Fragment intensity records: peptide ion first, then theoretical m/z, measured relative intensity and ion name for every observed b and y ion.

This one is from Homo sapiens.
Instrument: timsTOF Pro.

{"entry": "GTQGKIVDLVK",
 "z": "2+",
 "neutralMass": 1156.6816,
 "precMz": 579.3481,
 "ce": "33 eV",
 "mzs": [585.336, 686.445, 799.431, 814.540, 912.515, 999.620],
 "intensities": [61, 39, 100, 64, 8, 41],
 "ion": ["b_6", "y_6", "b_8", "y_7", "b_9", "y_9"]}

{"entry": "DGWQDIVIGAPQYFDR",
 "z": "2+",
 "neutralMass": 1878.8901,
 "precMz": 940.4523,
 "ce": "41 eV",
 "mzs": [359.135, 437.214, 487.194, 600.278, 602.221, 715.305, 814.373, 825.389, 896.426, 927.457, 953.448, 984.479, 1055.516, 1066.532, 1165.600, 1278.684],
 "intensities": [42, 35, 26, 22, 43, 27, 23, 43, 13, 18, 100, 20, 30, 35, 44, 10],
 "ion": ["b_3", "y_3", "b_4", "y_4", "b_5", "b_6", "b_7", "y_6", "y_7", "b_8", "y_8", "b_9", "b_10", "y_9", "y_10", "y_11"]}

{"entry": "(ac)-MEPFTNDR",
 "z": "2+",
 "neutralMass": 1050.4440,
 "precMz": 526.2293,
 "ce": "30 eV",
 "mzs": [505.237, 547.222, 652.305, 749.358, 878.400],
 "intensities": [74, 58, 100, 92, 68],
 "ion": ["y_4", "b_4", "y_5", "y_6", "y_7"]}

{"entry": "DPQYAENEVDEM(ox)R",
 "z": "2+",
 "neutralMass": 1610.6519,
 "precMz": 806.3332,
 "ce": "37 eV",
 "mzs": [341.146, 575.246, 704.289, 794.335, 908.378, 1037.420],
 "intensities": [82, 100, 60, 93, 68, 25],
 "ion": ["b_3", "b_5", "b_6", "y_6", "y_7", "y_8"]}

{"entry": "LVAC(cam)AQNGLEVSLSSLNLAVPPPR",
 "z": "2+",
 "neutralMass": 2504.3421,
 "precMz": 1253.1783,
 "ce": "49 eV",
 "mzs": [444.228, 466.277, 515.265, 565.346, 643.323, 757.366, 863.510, 976.594, 1150.658, 1350.774, 1449.842],
 "intensities": [78, 100, 32, 34, 54, 47, 60, 34, 24, 22, 57],
 "ion": ["b_4", "y_4", "b_5", "y_5", "b_6", "b_7", "y_8", "y_9", "y_11", "y_13", "y_14"]}